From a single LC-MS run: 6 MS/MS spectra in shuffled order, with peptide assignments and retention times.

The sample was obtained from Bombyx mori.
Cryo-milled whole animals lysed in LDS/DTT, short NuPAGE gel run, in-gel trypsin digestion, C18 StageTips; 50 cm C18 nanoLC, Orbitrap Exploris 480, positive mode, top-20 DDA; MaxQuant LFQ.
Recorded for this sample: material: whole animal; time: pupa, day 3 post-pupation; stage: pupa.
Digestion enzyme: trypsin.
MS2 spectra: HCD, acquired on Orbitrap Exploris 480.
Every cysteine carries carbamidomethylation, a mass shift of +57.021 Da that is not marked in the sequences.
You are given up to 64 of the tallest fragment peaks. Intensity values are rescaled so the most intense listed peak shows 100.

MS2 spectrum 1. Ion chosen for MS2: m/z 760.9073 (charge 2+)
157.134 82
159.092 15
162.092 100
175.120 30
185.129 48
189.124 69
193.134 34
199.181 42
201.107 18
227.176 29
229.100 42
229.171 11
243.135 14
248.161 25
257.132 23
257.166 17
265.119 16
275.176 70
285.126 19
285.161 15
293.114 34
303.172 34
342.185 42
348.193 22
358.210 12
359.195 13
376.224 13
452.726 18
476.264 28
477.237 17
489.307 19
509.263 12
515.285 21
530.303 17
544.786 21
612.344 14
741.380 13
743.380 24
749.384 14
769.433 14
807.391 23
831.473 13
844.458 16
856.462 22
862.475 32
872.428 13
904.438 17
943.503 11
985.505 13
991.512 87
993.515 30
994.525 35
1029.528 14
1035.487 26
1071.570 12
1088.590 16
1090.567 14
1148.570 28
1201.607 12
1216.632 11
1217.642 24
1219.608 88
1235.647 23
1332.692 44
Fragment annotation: 189.124: y2 +IG, 530.303: y5 +PML, 185.129: b2 +AL, 348.193: b3 +Y, 477.237: b4 +E, 749.384: b7 +SGK, 862.475: b8 +L, 991.512: b9 +E, 544.786: b10++ +P, 1219.608: b11 +M, 1332.692: b12 +L, 844.458: b8-H2O, 1201.607: b11-H2O, 157.134: a2, 342.185: int. PML
Putative peptide: ALYESGKLEPMLIG [0.99]
RT: 97.0 min

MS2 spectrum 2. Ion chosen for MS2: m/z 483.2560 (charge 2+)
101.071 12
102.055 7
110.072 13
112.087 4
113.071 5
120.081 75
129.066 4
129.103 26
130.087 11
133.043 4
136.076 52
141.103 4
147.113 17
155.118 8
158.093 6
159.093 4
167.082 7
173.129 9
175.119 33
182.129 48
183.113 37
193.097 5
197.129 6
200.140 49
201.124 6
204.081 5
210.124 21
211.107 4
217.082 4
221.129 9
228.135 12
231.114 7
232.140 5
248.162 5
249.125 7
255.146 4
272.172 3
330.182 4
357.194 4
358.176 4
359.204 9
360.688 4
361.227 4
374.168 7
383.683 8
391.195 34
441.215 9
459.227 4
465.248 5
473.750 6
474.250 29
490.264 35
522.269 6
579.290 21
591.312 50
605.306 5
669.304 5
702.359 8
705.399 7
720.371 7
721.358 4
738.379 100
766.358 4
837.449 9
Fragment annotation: 175.119: y1 +R, 391.195: y3 +SE, 490.264: y4 +V, 591.312: y5 +T, 738.379: y6 +F, 837.449: y7 +V, 228.135: b2 +QV, 158.093: y1-NH3, 374.168: y3-NH3, 720.371: y6-H2O, 721.358: y6-NH3, 360.688: y6-H2O++, 210.124: b2-H2O, 211.107: b2-NH3, 357.194: b3-H2O, 358.176: b3-NH3, 459.227: b4-NH3, 101.071: a1, 200.140: a2, 474.250: p-H2O++, 173.129: int. TV-CO, 183.113: int. TV-H2O, 201.124: int. TV, 217.082: int. SE, 221.129: int. FT-CO, 231.114: int. FT-H2O, 249.125: int. FT, 102.055: immonium E, 112.087: immonium R-NH3, 120.081: immonium F
Putative peptide: QVFTVSER [0.99]
RT: 47.9 min

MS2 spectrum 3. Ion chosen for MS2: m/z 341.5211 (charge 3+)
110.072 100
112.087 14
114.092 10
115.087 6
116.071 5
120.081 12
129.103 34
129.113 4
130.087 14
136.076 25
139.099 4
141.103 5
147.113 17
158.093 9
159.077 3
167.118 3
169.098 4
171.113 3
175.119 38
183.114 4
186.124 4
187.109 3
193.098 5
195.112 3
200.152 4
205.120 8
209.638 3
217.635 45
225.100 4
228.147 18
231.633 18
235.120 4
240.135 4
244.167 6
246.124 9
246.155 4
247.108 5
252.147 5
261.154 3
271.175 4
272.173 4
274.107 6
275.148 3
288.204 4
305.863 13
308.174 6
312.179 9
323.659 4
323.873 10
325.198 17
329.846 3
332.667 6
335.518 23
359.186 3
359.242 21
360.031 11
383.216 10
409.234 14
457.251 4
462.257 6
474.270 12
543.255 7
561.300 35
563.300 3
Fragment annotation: 175.119: y1 +R, 288.204: y2 +L, 359.242: y3 +A, 474.270: y4 +D, 561.300: y5 +S, 228.147: b2 +RA, 325.198: b3 +P, 462.257: b4 +H, 231.633: b4++, 275.148: b5++ +S, 332.667: b6++ +D, 158.093: y1-NH3, 271.175: y2-NH3, 308.174: b3-NH3, 323.659: b6-H2O++, 129.113: a1, 200.152: a2, 335.518: p-H2O+++, 141.103: int. AP-CO, 169.098: int. AP, 225.100: int. HS, 235.120: int. PH, 110.072: immonium H, 112.087: immonium R-NH3
Putative peptide: RAPHSDALR [0.99]
RT: 17.5 min

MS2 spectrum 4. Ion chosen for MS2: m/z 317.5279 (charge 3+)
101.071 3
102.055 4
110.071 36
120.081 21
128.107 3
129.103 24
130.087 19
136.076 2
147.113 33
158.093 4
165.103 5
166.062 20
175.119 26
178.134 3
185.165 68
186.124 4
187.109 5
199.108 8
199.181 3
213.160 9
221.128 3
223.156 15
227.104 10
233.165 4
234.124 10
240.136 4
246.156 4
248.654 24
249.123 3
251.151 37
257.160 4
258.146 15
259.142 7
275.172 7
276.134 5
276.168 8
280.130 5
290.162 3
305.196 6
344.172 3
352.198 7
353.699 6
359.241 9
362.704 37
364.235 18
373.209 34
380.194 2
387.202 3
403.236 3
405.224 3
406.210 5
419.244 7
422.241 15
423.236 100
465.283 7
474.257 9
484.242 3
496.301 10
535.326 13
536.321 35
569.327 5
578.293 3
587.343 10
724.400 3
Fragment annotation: 147.113: y1 +K, 373.209: y3 +PE, 187.109: y3++, 474.257: y4 +T, 587.343: y5 +L, 724.400: y6 +H, 362.704: y6++, 419.244: y7++ +I, 364.235: b3 +IIH, 129.103: y1-H2O, 130.087: y1-NH3, 258.146: y2-H2O, 569.327: y5-H2O, 353.699: y6-H2O++, 199.181: a2, 352.198: int. HLT, 465.283: int. IHLT, 102.055: immonium E, 110.071: immonium H
Putative peptide: IIHLTPEK [0.99]
RT: 43.3 min

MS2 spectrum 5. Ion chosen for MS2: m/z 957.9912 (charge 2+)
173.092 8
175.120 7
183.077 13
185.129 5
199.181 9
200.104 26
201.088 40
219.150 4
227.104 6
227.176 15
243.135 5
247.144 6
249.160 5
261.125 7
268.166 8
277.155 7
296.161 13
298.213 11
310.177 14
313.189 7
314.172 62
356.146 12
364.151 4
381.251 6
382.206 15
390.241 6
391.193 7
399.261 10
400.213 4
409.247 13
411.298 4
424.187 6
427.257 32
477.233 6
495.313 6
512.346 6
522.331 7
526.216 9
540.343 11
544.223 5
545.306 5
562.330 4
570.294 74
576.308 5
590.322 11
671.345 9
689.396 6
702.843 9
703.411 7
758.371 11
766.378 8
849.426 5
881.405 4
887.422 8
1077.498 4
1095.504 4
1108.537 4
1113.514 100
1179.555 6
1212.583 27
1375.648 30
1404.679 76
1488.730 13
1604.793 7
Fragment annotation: 310.177: y2 +YK, 570.294: y4 +PY, 671.345: y5 +T, 758.371: y6 +S, 887.422: y7 +E, 1113.514: y9 +PE, 1212.583: y10 +V, 1375.648: y11 +Y, 1488.730: y12 +L, 201.088: b2 +EA, 314.172: b3 +L, 427.257: b4 +L, 540.343: b5 +L, 703.411: b6 +Y, 1095.504: y9-H2O, 183.077: b2-H2O, 296.161: b3-H2O, 409.247: b4-H2O, 522.331: b5-H2O, 173.092: a2, 399.261: a4, 512.346: a5, 185.129: int. AL, 199.181: int. LL-CO, 227.104: int. PE, 227.176: int. LL, 249.160: int. LY-CO, 261.125: int. PY, 277.155: int. LY, 298.213: int. ALL, 356.146: int. PEE, 390.241: int. LLY, 411.298: int. ALLL, 424.187: int. PYY, 544.223: int. PEEST
Putative peptide: EALLLYVPEESTPYYK [0.99]
RT: 104.3 min

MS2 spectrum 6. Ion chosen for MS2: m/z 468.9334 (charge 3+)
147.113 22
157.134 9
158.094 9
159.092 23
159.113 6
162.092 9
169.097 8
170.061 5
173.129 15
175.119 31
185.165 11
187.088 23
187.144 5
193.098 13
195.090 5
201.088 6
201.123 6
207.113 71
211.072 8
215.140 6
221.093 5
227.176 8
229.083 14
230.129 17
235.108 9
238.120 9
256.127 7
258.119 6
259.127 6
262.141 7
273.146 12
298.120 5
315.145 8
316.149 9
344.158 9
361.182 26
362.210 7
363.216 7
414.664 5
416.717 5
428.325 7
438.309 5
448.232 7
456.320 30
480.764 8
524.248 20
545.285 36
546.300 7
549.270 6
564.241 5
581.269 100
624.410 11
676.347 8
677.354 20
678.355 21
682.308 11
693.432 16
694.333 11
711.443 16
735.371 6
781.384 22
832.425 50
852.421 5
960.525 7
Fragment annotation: 175.119: y1 +R, 361.182: y3 +GE, 524.248: y4 +Y, 581.269: y5 +G, 781.384: y7 +SL, 852.421: y8 +A, 456.320: b4, 624.410: b6 +PA, 711.443: b7 +S, 158.094: y1-NH3, 344.158: y3-NH3, 564.241: y5-NH3, 676.347: y6-H2O, 438.309: b4-H2O, 693.432: b7-H2O, 428.325: a4
Putative peptide: KLTIPASLGYGER [0.99]
Likely interfering peptide: SFLVKPSVCLEK (3+, m/z 469.60): 147.113: y1, 235.108: b2, 549.270: y4, 735.371: y6, 832.425: y7, 960.525: y8
RT: 71.2 min